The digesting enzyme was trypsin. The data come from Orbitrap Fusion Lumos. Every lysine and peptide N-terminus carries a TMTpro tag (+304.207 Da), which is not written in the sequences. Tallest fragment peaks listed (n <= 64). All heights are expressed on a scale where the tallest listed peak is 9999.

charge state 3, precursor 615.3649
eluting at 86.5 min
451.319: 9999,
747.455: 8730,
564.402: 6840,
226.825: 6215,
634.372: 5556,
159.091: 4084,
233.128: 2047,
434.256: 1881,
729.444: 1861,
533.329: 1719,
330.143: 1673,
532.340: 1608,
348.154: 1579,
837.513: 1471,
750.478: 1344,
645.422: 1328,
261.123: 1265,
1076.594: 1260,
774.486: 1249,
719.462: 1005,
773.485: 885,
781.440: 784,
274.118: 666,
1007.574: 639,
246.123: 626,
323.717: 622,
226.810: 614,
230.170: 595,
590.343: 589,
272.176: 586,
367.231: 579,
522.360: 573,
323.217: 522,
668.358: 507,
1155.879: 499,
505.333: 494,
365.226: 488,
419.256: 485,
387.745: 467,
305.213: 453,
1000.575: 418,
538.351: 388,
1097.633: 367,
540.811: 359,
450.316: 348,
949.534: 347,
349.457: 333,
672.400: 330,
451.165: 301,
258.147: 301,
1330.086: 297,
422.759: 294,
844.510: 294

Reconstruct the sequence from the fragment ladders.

The precursor at m/z 615.3649 with charge 3+ has a neutral mass of 1843.073 Da.

y series, reading in from the C-terminus, initial value water plus a proton (19.018):
y1 451.319: +432.301 = K(+304.21)
y2 564.402: +113.083 = L/I
y3 750.478: +186.076 = W
y4 837.513: +87.035 = S
y5 1000.575: +163.062 = Y
y6 1097.633: +97.058 = P
Last y ion to whole peptide (MH+): 746.45 = unidentified residues

b ions read from the N-terminal end; the starting point is a proton (1.007):
b1 434.256: +433.249 = E with the terminal +304.21
b2 533.329: +99.073 = V
b3 634.372: +101.043 = T
b4 747.455: +113.083 = L/I
b5 844.510: +97.055 = P
b6 1007.574: +163.064 = Y

The peptide assignment is EVTLPYSWLK, for which the calculated mass is 1843.074 Da. Telling L from I takes more than these masses.

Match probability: 99%
Interpreted peaks: 159.091: immonium W; 233.128: int PY-CO; 246.123: int SW-CO; 261.123: int PY; 274.118: int SW; 305.213: tag ion; 330.143: int PYS-H2O; 348.154: int PYS; 367.231: y3-NH3++; 419.256: y4++; 434.256: b1; 451.319: y1; 505.333: a2; 533.329: b2; 564.402: y2; 634.372: b3; 719.462: a4; 729.444: b4-H2O; 747.455: b4; 750.478: y3; 837.513: y4; 844.510: b5; 1000.575: y5; 1007.574: b6; 1076.594: b7-H2O; 1097.633: y6